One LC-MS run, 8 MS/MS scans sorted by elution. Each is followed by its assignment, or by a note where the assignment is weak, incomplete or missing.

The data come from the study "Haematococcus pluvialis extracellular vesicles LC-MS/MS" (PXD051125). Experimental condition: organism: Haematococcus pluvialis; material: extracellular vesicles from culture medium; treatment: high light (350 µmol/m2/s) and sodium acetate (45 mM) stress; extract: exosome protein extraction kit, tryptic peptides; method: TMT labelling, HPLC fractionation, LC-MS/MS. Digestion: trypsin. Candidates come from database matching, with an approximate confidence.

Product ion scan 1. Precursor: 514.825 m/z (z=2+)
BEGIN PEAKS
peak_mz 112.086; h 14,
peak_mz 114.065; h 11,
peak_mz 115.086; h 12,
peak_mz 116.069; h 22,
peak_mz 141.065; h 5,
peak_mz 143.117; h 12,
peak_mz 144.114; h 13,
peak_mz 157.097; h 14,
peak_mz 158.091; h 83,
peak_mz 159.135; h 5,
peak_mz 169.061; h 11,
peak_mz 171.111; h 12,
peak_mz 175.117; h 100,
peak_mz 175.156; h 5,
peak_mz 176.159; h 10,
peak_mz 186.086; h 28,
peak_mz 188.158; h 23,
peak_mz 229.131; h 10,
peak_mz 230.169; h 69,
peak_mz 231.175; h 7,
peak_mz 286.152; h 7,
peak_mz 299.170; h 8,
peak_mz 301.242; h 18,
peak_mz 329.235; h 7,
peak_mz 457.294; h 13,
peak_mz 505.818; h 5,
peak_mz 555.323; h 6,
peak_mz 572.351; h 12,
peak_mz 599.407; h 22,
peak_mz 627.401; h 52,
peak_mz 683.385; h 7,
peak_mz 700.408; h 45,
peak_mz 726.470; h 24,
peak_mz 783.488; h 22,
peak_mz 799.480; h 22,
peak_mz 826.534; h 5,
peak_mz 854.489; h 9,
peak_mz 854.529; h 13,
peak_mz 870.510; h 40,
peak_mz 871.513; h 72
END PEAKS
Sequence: [TMT6plex]-VQGLVGAR (90%)
Cleavages seen: 6 of 7
Fragment ions:
BEGIN PEAKS
peak_mz 112.086; h 14; annotation imm. R-NH3,
peak_mz 114.065; h 11; annotation ?,
peak_mz 115.086; h 12; annotation ?,
peak_mz 116.069; h 22; annotation ?,
peak_mz 141.065; h 5; annotation ?,
peak_mz 143.117; h 12; annotation internal GL-CO,
peak_mz 144.114; h 13; annotation ?,
peak_mz 157.097; h 14; annotation internal VG,
peak_mz 158.091; h 83; annotation y1-NH3,
peak_mz 159.135; h 5; annotation ?,
peak_mz 169.061; h 11; annotation ?,
peak_mz 171.111; h 12; annotation internal GL,
peak_mz 175.117; h 100; annotation y1,
peak_mz 175.156; h 5; annotation ?,
peak_mz 176.159; h 10; annotation ?,
peak_mz 186.086; h 28; annotation internal QG,
peak_mz 188.158; h 23; annotation ?,
peak_mz 229.131; h 10; annotation y2-NH3,
peak_mz 230.169; h 69; annotation whole tag,
peak_mz 231.175; h 7; annotation ?,
peak_mz 286.152; h 7; annotation y3-NH3,
peak_mz 299.170; h 8; annotation internal QGL,
peak_mz 301.242; h 18; annotation a1,
peak_mz 329.235; h 7; annotation b1,
peak_mz 457.294; h 13; annotation b2,
peak_mz 505.818; h 5; annotation parent-H2O^2+,
peak_mz 555.323; h 6; annotation y6-NH3,
peak_mz 572.351; h 12; annotation y6,
peak_mz 599.407; h 22; annotation a4,
peak_mz 627.401; h 52; annotation b4,
peak_mz 683.385; h 7; annotation y7-NH3,
peak_mz 700.408; h 45; annotation y7,
peak_mz 726.470; h 24; annotation b5,
peak_mz 783.488; h 22; annotation b6,
peak_mz 799.480; h 22; annotation ?,
peak_mz 826.534; h 5; annotation a7,
peak_mz 854.489; h 9; annotation ?,
peak_mz 854.529; h 13; annotation b7,
peak_mz 870.510; h 40; annotation ?,
peak_mz 871.513; h 72; annotation ?
END PEAKS

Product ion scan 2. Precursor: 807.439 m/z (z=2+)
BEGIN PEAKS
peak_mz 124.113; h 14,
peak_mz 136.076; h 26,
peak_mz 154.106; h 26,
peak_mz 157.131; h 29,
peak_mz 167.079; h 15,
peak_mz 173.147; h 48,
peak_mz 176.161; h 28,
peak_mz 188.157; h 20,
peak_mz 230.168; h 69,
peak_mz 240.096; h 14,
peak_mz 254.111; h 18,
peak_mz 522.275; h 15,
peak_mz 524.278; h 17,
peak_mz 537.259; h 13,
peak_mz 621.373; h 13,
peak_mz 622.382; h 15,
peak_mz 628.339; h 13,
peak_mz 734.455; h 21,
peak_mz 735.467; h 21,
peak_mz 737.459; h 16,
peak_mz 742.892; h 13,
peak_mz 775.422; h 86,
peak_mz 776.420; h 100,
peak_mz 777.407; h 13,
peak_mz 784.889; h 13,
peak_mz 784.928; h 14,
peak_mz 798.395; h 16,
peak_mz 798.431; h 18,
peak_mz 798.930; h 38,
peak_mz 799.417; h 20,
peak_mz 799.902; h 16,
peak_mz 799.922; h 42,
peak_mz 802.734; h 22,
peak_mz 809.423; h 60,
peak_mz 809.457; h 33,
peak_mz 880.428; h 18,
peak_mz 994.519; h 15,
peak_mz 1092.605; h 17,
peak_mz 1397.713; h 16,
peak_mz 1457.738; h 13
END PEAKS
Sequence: [TMT6plex]-EYTEQLSSAK[TMT6plex] (50%)
Fragment ions:
BEGIN PEAKS
peak_mz 124.113; h 14; annotation ?,
peak_mz 136.076; h 26; annotation imm. Y,
peak_mz 154.106; h 26; annotation ?,
peak_mz 157.131; h 29; annotation ?,
peak_mz 167.079; h 15; annotation ?,
peak_mz 173.147; h 48; annotation ?,
peak_mz 176.161; h 28; annotation ?,
peak_mz 188.157; h 20; annotation ?,
peak_mz 230.168; h 69; annotation whole tag,
peak_mz 240.096; h 14; annotation ?,
peak_mz 254.111; h 18; annotation ?,
peak_mz 522.275; h 15; annotation b2,
peak_mz 524.278; h 17; annotation ?,
peak_mz 537.259; h 13; annotation ?,
peak_mz 621.373; h 13; annotation y4,
peak_mz 622.382; h 15; annotation ?,
peak_mz 628.339; h 13; annotation y9^2+,
peak_mz 734.455; h 21; annotation y5,
peak_mz 735.467; h 21; annotation ?,
peak_mz 737.459; h 16; annotation ?,
peak_mz 742.892; h 13; annotation ?,
peak_mz 775.422; h 86; annotation ?,
peak_mz 776.420; h 100; annotation ?,
peak_mz 777.407; h 13; annotation ?,
peak_mz 784.889; h 13; annotation ?,
peak_mz 784.928; h 14; annotation ?,
peak_mz 798.395; h 16; annotation ?,
peak_mz 798.431; h 18; annotation parent-H2O^2+,
peak_mz 798.930; h 38; annotation parent-NH3^2+,
peak_mz 799.417; h 20; annotation ?,
peak_mz 799.902; h 16; annotation ?,
peak_mz 799.922; h 42; annotation ?,
peak_mz 802.734; h 22; annotation ?,
peak_mz 809.423; h 60; annotation ?,
peak_mz 809.457; h 33; annotation ?,
peak_mz 880.428; h 18; annotation b5,
peak_mz 994.519; h 15; annotation ?,
peak_mz 1092.605; h 17; annotation y8,
peak_mz 1397.713; h 16; annotation ?,
peak_mz 1457.738; h 13; annotation ?
END PEAKS

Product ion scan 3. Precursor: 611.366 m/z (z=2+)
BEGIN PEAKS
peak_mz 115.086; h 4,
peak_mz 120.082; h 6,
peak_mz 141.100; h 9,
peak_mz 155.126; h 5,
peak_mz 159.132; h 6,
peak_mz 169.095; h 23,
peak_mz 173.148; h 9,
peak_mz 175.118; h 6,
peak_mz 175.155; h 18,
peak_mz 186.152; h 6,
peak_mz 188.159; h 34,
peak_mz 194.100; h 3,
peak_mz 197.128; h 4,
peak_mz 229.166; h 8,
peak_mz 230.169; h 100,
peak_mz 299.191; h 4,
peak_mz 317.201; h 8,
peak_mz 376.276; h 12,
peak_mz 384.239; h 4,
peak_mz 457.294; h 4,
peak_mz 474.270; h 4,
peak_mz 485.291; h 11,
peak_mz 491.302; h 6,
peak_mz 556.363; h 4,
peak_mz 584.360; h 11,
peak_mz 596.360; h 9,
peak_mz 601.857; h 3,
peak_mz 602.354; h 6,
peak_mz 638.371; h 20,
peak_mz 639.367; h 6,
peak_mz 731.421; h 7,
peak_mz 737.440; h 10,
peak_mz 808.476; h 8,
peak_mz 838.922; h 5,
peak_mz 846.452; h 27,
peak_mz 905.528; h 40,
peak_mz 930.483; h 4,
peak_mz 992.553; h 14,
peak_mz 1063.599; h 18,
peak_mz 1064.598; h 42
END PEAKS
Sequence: [TMT6plex]-SPAVFDK[TMT6plex] (95%)
Cleavages seen: 6 of 6
Fragment ions:
BEGIN PEAKS
peak_mz 115.086; h 4; annotation ?,
peak_mz 120.082; h 6; annotation imm. F,
peak_mz 141.100; h 9; annotation ?,
peak_mz 155.126; h 5; annotation ?,
peak_mz 159.132; h 6; annotation ?,
peak_mz 169.095; h 23; annotation ?,
peak_mz 173.148; h 9; annotation ?,
peak_mz 175.118; h 6; annotation ?,
peak_mz 175.155; h 18; annotation ?,
peak_mz 186.152; h 6; annotation ?,
peak_mz 188.159; h 34; annotation ?,
peak_mz 194.100; h 3; annotation ?,
peak_mz 197.128; h 4; annotation ?,
peak_mz 229.166; h 8; annotation ?,
peak_mz 230.169; h 100; annotation whole tag,
peak_mz 299.191; h 4; annotation ?,
peak_mz 317.201; h 8; annotation b1,
peak_mz 376.276; h 12; annotation y1,
peak_mz 384.239; h 4; annotation ?,
peak_mz 457.294; h 4; annotation a3,
peak_mz 474.270; h 4; annotation ?,
peak_mz 485.291; h 11; annotation b3,
peak_mz 491.302; h 6; annotation y2,
peak_mz 556.363; h 4; annotation a4,
peak_mz 584.360; h 11; annotation b4,
peak_mz 596.360; h 9; annotation ?,
peak_mz 601.857; h 3; annotation ?,
peak_mz 602.354; h 6; annotation parent-H2O^2+,
peak_mz 638.371; h 20; annotation y3,
peak_mz 639.367; h 6; annotation ?,
peak_mz 731.421; h 7; annotation b5,
peak_mz 737.440; h 10; annotation y4,
peak_mz 808.476; h 8; annotation y5,
peak_mz 838.922; h 5; annotation ?,
peak_mz 846.452; h 27; annotation b6,
peak_mz 905.528; h 40; annotation y6,
peak_mz 930.483; h 4; annotation ?,
peak_mz 992.553; h 14; annotation ?,
peak_mz 1063.599; h 18; annotation ?,
peak_mz 1064.598; h 42; annotation ?
END PEAKS

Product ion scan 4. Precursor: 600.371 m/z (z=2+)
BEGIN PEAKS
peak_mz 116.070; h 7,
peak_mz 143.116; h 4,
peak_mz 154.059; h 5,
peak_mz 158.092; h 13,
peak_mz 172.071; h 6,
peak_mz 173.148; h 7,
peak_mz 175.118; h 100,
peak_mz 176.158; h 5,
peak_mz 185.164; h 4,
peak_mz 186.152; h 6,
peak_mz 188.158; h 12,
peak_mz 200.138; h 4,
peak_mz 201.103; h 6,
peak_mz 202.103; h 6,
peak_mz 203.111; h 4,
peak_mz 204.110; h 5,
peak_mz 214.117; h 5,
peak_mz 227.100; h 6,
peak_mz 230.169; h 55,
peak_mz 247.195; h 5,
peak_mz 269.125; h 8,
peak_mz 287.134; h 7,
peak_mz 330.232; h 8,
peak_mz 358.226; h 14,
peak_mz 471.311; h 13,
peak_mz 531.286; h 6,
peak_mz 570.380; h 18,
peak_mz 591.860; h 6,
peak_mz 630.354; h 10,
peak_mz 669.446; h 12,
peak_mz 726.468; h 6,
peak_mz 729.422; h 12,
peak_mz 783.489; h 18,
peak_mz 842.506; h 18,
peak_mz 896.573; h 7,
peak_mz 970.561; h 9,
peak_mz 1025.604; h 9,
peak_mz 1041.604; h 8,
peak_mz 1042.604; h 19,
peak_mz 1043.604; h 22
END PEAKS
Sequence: [TMT6plex]-QLVVGGIER (99%)
Cleavages seen: 8 of 8
Fragment ions:
BEGIN PEAKS
peak_mz 116.070; h 7; annotation ?,
peak_mz 143.116; h 4; annotation ?,
peak_mz 154.059; h 5; annotation ?,
peak_mz 158.092; h 13; annotation y1-NH3,
peak_mz 172.071; h 6; annotation ?,
peak_mz 173.148; h 7; annotation ?,
peak_mz 175.118; h 100; annotation y1,
peak_mz 176.158; h 5; annotation ?,
peak_mz 185.164; h 4; annotation ?,
peak_mz 186.152; h 6; annotation ?,
peak_mz 188.158; h 12; annotation ?,
peak_mz 200.138; h 4; annotation ?,
peak_mz 201.103; h 6; annotation ?,
peak_mz 202.103; h 6; annotation ?,
peak_mz 203.111; h 4; annotation ?,
peak_mz 204.110; h 5; annotation ?,
peak_mz 214.117; h 5; annotation internal VGG,
peak_mz 227.100; h 6; annotation ?,
peak_mz 230.169; h 55; annotation whole tag,
peak_mz 247.195; h 5; annotation ?,
peak_mz 269.125; h 8; annotation ?,
peak_mz 287.134; h 7; annotation y2-NH3,
peak_mz 330.232; h 8; annotation a1,
peak_mz 358.226; h 14; annotation b1,
peak_mz 471.311; h 13; annotation b2,
peak_mz 531.286; h 6; annotation y5,
peak_mz 570.380; h 18; annotation b3,
peak_mz 591.860; h 6; annotation ?,
peak_mz 630.354; h 10; annotation y6,
peak_mz 669.446; h 12; annotation b4,
peak_mz 726.468; h 6; annotation b5,
peak_mz 729.422; h 12; annotation y7,
peak_mz 783.489; h 18; annotation b6,
peak_mz 842.506; h 18; annotation y8,
peak_mz 896.573; h 7; annotation b7,
peak_mz 970.561; h 9; annotation ?,
peak_mz 1025.604; h 9; annotation ?,
peak_mz 1041.604; h 8; annotation ?,
peak_mz 1042.604; h 19; annotation ?,
peak_mz 1043.604; h 22; annotation ?
END PEAKS

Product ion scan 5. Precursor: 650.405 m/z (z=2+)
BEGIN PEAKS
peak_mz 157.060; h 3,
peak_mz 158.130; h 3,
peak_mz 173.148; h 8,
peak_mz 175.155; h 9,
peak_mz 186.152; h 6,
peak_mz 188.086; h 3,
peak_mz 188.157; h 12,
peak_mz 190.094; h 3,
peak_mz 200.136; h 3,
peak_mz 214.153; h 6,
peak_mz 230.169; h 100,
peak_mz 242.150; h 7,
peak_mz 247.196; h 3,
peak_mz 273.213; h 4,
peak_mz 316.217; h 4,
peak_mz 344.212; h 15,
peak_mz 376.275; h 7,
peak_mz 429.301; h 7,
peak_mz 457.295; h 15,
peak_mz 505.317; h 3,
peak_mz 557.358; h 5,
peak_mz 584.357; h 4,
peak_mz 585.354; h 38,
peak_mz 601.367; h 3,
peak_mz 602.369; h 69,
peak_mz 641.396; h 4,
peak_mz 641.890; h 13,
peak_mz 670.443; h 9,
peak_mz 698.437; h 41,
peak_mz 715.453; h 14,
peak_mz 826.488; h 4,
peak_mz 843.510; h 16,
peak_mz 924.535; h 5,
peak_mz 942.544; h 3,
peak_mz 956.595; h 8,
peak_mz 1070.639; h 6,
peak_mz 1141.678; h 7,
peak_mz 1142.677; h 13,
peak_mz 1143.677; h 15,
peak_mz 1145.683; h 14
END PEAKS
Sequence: [TMT6plex]-NIQIPEK[TMT6plex] (95%)
Cleavages seen: 6 of 6
Fragment ions:
BEGIN PEAKS
peak_mz 157.060; h 3; annotation ?,
peak_mz 158.130; h 3; annotation ?,
peak_mz 173.148; h 8; annotation ?,
peak_mz 175.155; h 9; annotation ?,
peak_mz 186.152; h 6; annotation ?,
peak_mz 188.086; h 3; annotation ?,
peak_mz 188.157; h 12; annotation ?,
peak_mz 190.094; h 3; annotation ?,
peak_mz 200.136; h 3; annotation ?,
peak_mz 214.153; h 6; annotation internal IQ-CO,
peak_mz 230.169; h 100; annotation whole tag,
peak_mz 242.150; h 7; annotation internal IQ,
peak_mz 247.196; h 3; annotation ?,
peak_mz 273.213; h 4; annotation ?,
peak_mz 316.217; h 4; annotation a1,
peak_mz 344.212; h 15; annotation b1,
peak_mz 376.275; h 7; annotation y1,
peak_mz 429.301; h 7; annotation a2,
peak_mz 457.295; h 15; annotation b2,
peak_mz 505.317; h 3; annotation y2,
peak_mz 557.358; h 5; annotation a3,
peak_mz 584.357; h 4; annotation y3-H2O,
peak_mz 585.354; h 38; annotation b3,
peak_mz 601.367; h 3; annotation ?,
peak_mz 602.369; h 69; annotation y3,
peak_mz 641.396; h 4; annotation parent-H2O^2+,
peak_mz 641.890; h 13; annotation parent-NH3^2+,
peak_mz 670.443; h 9; annotation a4,
peak_mz 698.437; h 41; annotation b4,
peak_mz 715.453; h 14; annotation y4,
peak_mz 826.488; h 4; annotation y5-NH3,
peak_mz 843.510; h 16; annotation y5,
peak_mz 924.535; h 5; annotation b6,
peak_mz 942.544; h 3; annotation ?,
peak_mz 956.595; h 8; annotation y6,
peak_mz 1070.639; h 6; annotation ?,
peak_mz 1141.678; h 7; annotation ?,
peak_mz 1142.677; h 13; annotation ?,
peak_mz 1143.677; h 15; annotation ?,
peak_mz 1145.683; h 14; annotation ?
END PEAKS

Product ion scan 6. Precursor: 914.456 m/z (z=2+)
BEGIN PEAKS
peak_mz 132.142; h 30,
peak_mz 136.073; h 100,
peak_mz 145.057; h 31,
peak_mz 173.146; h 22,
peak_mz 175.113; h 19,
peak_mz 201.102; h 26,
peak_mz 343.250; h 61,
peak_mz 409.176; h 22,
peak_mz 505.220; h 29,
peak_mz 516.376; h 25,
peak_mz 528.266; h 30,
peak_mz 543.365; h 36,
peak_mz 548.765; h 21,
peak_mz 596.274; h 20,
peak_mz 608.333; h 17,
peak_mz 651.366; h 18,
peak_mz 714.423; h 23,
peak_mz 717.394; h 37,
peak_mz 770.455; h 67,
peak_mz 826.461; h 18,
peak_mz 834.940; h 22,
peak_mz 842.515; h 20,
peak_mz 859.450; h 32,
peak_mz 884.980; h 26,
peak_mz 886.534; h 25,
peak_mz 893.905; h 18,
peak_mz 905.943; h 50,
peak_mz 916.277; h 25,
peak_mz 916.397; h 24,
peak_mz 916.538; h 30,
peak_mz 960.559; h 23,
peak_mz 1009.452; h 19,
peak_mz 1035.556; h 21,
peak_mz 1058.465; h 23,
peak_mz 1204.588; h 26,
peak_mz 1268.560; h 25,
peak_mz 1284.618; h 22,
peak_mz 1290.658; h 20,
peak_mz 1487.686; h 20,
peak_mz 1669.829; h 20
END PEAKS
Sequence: [TMT6plex]-ISIGGGSC[Carbamidomethyl]AISGGYGSR (40%)
Fragment ions:
BEGIN PEAKS
peak_mz 132.142; h 30; annotation ?,
peak_mz 136.073; h 100; annotation imm. Y,
peak_mz 145.057; h 31; annotation ?,
peak_mz 173.146; h 22; annotation ?,
peak_mz 175.113; h 19; annotation ?,
peak_mz 201.102; h 26; annotation ?,
peak_mz 343.250; h 61; annotation b1,
peak_mz 409.176; h 22; annotation ?,
peak_mz 505.220; h 29; annotation y10-H2O^2+,
peak_mz 516.376; h 25; annotation ?,
peak_mz 528.266; h 30; annotation ?,
peak_mz 543.365; h 36; annotation b3,
peak_mz 548.765; h 21; annotation ?,
peak_mz 596.274; h 20; annotation y6,
peak_mz 608.333; h 17; annotation ?,
peak_mz 651.366; h 18; annotation ?,
peak_mz 714.423; h 23; annotation b6,
peak_mz 717.394; h 37; annotation ?,
peak_mz 770.455; h 67; annotation ?,
peak_mz 826.461; h 18; annotation ?,
peak_mz 834.940; h 22; annotation ?,
peak_mz 842.515; h 20; annotation ?,
peak_mz 859.450; h 32; annotation ?,
peak_mz 884.980; h 26; annotation ?,
peak_mz 886.534; h 25; annotation ?,
peak_mz 893.905; h 18; annotation ?,
peak_mz 905.943; h 50; annotation parent-NH3^2+,
peak_mz 916.277; h 25; annotation ?,
peak_mz 916.397; h 24; annotation ?,
peak_mz 916.538; h 30; annotation ?,
peak_mz 960.559; h 23; annotation ?,
peak_mz 1009.452; h 19; annotation y10-H2O,
peak_mz 1035.556; h 21; annotation ?,
peak_mz 1058.465; h 23; annotation ?,
peak_mz 1204.588; h 26; annotation ?,
peak_mz 1268.560; h 25; annotation ?,
peak_mz 1284.618; h 22; annotation ?,
peak_mz 1290.658; h 20; annotation ?,
peak_mz 1487.686; h 20; annotation ?,
peak_mz 1669.829; h 20; annotation ?
END PEAKS

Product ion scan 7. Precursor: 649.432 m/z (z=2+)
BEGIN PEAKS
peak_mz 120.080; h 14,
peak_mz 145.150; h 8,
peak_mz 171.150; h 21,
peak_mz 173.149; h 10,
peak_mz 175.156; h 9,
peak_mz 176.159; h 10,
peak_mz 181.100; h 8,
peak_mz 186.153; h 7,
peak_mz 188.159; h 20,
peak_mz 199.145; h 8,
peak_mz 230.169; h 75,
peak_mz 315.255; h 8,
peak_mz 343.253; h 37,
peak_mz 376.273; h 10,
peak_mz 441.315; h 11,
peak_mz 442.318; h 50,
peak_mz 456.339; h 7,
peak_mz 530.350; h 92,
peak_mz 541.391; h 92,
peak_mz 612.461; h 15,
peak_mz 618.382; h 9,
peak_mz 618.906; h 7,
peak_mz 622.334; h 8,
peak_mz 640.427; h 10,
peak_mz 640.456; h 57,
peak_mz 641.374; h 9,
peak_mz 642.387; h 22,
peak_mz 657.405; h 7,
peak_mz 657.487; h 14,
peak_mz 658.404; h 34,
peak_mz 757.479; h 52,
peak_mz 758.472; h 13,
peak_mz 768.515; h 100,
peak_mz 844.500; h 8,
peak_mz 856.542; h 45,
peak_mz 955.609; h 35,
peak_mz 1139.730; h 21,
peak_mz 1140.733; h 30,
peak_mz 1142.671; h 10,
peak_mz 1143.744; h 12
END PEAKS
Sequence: [TMT6plex]-LVVVQPGK[TMT6plex] (95%)
Cleavages seen: 6 of 7
Fragment ions:
BEGIN PEAKS
peak_mz 120.080; h 14; annotation ?,
peak_mz 145.150; h 8; annotation ?,
peak_mz 171.150; h 21; annotation internal VV-CO,
peak_mz 173.149; h 10; annotation ?,
peak_mz 175.156; h 9; annotation ?,
peak_mz 176.159; h 10; annotation ?,
peak_mz 181.100; h 8; annotation ?,
peak_mz 186.153; h 7; annotation ?,
peak_mz 188.159; h 20; annotation ?,
peak_mz 199.145; h 8; annotation internal VV,
peak_mz 230.169; h 75; annotation whole tag,
peak_mz 315.255; h 8; annotation a1,
peak_mz 343.253; h 37; annotation b1,
peak_mz 376.273; h 10; annotation y1,
peak_mz 441.315; h 11; annotation ?,
peak_mz 442.318; h 50; annotation b2,
peak_mz 456.339; h 7; annotation ?,
peak_mz 530.350; h 92; annotation y3,
peak_mz 541.391; h 92; annotation b3,
peak_mz 612.461; h 15; annotation a4,
peak_mz 618.382; h 9; annotation ?,
peak_mz 618.906; h 7; annotation ?,
peak_mz 622.334; h 8; annotation ?,
peak_mz 640.427; h 10; annotation parent-H2O^2+,
peak_mz 640.456; h 57; annotation b4,
peak_mz 641.374; h 9; annotation y4-NH3,
peak_mz 642.387; h 22; annotation ?,
peak_mz 657.405; h 7; annotation ?,
peak_mz 657.487; h 14; annotation ?,
peak_mz 658.404; h 34; annotation y4,
peak_mz 757.479; h 52; annotation y5,
peak_mz 758.472; h 13; annotation ?,
peak_mz 768.515; h 100; annotation b5,
peak_mz 844.500; h 8; annotation ?,
peak_mz 856.542; h 45; annotation y6,
peak_mz 955.609; h 35; annotation y7,
peak_mz 1139.730; h 21; annotation ?,
peak_mz 1140.733; h 30; annotation ?,
peak_mz 1142.671; h 10; annotation ?,
peak_mz 1143.744; h 12; annotation ?
END PEAKS

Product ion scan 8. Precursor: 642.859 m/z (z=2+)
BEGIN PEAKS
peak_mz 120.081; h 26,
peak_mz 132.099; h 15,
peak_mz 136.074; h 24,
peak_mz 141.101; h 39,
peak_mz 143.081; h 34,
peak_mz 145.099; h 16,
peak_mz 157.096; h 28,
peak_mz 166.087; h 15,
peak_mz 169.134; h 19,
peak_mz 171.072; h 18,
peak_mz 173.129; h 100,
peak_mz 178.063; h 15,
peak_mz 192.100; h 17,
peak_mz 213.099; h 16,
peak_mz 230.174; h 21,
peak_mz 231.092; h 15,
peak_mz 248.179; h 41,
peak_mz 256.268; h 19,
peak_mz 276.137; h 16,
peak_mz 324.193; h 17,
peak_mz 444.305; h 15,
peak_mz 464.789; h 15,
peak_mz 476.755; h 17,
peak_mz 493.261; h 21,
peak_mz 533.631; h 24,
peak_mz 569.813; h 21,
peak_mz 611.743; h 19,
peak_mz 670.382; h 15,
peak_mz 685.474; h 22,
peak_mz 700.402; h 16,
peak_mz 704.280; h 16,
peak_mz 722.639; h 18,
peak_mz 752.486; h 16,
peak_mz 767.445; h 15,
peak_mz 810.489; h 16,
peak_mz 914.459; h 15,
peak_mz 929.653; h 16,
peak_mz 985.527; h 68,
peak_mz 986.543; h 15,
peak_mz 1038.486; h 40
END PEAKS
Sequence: unknown